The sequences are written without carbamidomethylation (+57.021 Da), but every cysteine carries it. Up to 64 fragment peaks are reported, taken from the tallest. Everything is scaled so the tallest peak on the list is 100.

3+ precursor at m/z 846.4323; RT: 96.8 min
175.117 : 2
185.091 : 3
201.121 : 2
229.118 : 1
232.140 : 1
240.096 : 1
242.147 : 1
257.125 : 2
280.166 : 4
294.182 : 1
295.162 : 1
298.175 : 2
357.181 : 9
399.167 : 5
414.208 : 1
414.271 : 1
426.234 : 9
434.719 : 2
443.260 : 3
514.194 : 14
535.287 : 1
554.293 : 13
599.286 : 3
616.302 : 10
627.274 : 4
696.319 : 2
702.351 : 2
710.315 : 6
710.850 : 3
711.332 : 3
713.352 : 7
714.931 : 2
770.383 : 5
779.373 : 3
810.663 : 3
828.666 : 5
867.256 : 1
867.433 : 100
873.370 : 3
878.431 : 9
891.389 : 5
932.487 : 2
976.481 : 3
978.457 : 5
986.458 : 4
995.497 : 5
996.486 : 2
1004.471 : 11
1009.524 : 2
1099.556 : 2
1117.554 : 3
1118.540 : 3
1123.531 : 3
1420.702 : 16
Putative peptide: PWDDITYLLPSLQQPGPPGTEGR
Reliability: fairly high
Mods: none | Calculated mass: 2536.2598 Da | Mass error: +6.0 ppm | Bonds covered: 14 of 22 | Source protein: ATP citrate synthase (acl1, A0A8S8ZNB4) | Position in protein: 647-669 | Taxon: Sordaria macrospora | Cleavage: one end was not made by the enzyme
Matched peaks: 175.117 = y1 +R | 232.140 = y2 +G | 616.302 = y6 | 713.352 = y7 +P | 357.181 = y7²⁺ | 770.383 = y8 +G | 867.433 = y9 +P | 995.497 = y10 +Q | 1123.531 = y11 +Q | 1420.702 = y14 +PSL | 710.850 = y14²⁺ | 399.167 = b3 +PWD | 514.194 = b4 +D | 627.274 = b5 +I | 891.389 = b7 +TY | 1004.471 = b8 +L | 1117.554 = b9 +L | 599.286 = y6-NH3 | 696.319 = y7-NH3 | 978.457 = y10-NH3 | 702.351 = y14-NH3²⁺ | 710.315 = b6-H2O | 873.370 = b7-H2O | 986.458 = b8-H2O | 1099.556 = b9-H2O | 976.481 = a8 | 185.091 = int PS | 201.121 = int SL | 229.118 = int DI | 242.147 = int LQ | 257.125 = int QQ | 280.166 = int LPS-H2O | 298.175 = int LPS | 426.234 = int PSLQ | 554.293 = int PSLQQ

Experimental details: Sample: Sordaria macrospora. Sample details: strain: R19027 (wild type); genotype: wild type; genome: PRJNA391581; material: mycelium; time: 7 days; medium: BMM liquid medium; method: trypsin digestion, pH 8. Digestion of the proteins employed trypsin.